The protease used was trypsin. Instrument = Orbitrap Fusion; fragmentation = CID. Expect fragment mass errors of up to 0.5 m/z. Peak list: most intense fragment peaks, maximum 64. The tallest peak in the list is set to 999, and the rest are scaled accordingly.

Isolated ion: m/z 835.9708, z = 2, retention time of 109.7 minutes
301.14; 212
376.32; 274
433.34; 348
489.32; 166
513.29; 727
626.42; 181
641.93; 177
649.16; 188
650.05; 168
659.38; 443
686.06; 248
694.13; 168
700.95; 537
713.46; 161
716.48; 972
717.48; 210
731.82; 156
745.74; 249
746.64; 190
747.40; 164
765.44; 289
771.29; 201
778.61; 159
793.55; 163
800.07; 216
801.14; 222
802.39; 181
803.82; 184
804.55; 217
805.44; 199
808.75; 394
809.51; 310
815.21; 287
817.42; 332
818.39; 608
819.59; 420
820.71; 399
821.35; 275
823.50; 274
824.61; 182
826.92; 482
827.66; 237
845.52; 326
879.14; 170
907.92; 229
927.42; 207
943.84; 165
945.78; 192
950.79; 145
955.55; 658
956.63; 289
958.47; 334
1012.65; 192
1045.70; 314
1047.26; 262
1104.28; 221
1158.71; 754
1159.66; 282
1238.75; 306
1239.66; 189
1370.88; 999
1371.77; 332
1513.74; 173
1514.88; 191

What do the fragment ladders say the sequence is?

The precursor ion (m/z 835.9708, charge 2+) has a neutral mass of 1669.927 Da.

The y-ion series, read from the C-terminus, with a start of 19.018 (water plus a proton):
y1 376.32: +357.30 = K(+229.16)
y2 433.34: +57.02 = G
y4 659.38: +226.04 = perhaps E + P, or L/I + L/I (order unknown)
y5 716.48: +57.10 = G
y6 845.52: +129.04 = E
y7 958.47: +112.95 = L/I
y8 1045.70: +87.23 = S
y9 1158.71: +113.01 = L/I
y11 1370.88: +212.17 = perhaps D + P, or L/I + V (order unknown)
Difference between MH+ and the last y ion: 300.05 = A with the terminal +229.16

b ladder, read from the N-terminal end, beginning with a proton (1.007):
b1 301.14: +300.13 = A with the terminal +229.16
b3 513.29: +212.15 = perhaps D + P, or L/I + V (order unknown)
b4 626.42: +113.13 = L/I
b5 713.46: +87.04 = S
b7 955.55: +242.09 = perhaps E + L/I, or N + Q (order unknown)
b8 1012.65: +57.10 = G
b10 1238.75: +226.10 = perhaps E + P, or L/I + L/I (order unknown)
From the end of the b ladder to the whole peptide (MH+, less water): 414.17 = perhaps G + K(+229.16) (order unknown)

These steps get as far as (tmt)-A[212.15]LSLEG[226.10]GK(tmt), leaving the gaps open. L = Leu or Ile.

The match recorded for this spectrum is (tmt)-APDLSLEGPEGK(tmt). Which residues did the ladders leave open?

212.15: PD, 212.080 by calculation
226.10: PE, 226.095 by calculation
Calculated mass 1669.929 Da; observed 1669.927 Da.

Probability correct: 99%
Peaks accounted for:
y11	1370.88
y5	716.48
y9	1158.71
b3	513.29
b7	955.55
precursor-H2O^2+	826.92
y4	659.38
y2	433.34
y7	958.47
y11 iso1	1371.77
y6	845.52
y8	1045.70
b10	1238.75
b7 iso1	956.63
y9 iso1	1159.66
y1	376.32
y11^2+	686.06
b1	301.14
y5 iso1	717.48
b8	1012.65
b10 iso1	1239.66
b4	626.42
b5	713.46